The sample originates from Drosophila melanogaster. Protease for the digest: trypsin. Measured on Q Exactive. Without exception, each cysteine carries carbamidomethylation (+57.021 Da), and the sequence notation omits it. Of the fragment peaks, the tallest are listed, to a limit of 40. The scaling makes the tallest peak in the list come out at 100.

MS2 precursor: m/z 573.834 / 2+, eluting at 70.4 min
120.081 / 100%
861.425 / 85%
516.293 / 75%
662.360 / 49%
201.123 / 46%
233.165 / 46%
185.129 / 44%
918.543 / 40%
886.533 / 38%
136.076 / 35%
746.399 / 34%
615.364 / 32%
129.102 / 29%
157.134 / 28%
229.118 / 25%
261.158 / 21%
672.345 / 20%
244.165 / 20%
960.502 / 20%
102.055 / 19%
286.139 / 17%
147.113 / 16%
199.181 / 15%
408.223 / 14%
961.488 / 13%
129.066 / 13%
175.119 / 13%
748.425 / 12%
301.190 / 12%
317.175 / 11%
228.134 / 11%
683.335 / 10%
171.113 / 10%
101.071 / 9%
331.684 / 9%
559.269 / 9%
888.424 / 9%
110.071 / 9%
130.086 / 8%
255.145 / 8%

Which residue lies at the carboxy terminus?
Lysine, i.e. K.

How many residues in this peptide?
Number of residues: 10.

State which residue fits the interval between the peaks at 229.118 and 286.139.
The gap equals 57.021 and corresponds to glycine (G), which has a residue mass of 57.021.

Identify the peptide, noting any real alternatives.
VEGLQVLFNK
Confidence in the match: 0.90

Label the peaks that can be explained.
147.113 (y1 +K), 261.158 (y2 +N), 408.223 (y3 +F), 918.543 (y8), 229.118 (b2 +VE), 286.139 (b3 +G), 129.102 (y1-H2O), 130.086 (y1-NH3), 201.123 (a2), 101.071 (imm(Q)), 102.055 (imm(E)), 120.081 (imm(F))

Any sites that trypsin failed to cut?
None present.

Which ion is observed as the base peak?
What appears at m/z 120.081 is imm(F), namely the immonium ion of phenylalanine.

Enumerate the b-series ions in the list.
b2 and b3.

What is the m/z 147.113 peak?
That peak, m/z 147.113, is y1: the last residue (K), charge 1+.